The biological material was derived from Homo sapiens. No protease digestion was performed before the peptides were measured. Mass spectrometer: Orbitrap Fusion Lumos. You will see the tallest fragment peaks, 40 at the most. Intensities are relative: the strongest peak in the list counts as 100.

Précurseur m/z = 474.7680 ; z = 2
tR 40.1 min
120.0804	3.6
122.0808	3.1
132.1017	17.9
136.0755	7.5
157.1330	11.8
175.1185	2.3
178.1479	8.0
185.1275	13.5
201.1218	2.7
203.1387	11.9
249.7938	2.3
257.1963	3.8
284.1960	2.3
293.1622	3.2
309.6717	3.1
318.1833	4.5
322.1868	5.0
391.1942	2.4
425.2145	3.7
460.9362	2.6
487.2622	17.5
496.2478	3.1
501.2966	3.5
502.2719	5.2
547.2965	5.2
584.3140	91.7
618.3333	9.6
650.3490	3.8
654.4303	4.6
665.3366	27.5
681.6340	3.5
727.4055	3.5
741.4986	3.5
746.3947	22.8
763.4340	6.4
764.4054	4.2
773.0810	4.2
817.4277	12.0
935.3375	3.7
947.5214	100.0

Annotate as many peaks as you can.
132.1017 y1 +L
203.1387 y2 +A
764.4054 y7
185.1275 b2 +LA
322.1868 b3 +H
547.2965 b5 +PQ
618.3333 b6 +A
309.6717 b6++
746.3947 b7 +Q
817.4277 b8 +A
201.1218 b4-H2O++
157.1330 a2
425.2145 PQAQ internal
496.2478 PQAQA internal

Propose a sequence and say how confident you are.
LAHPQAQAL, 99%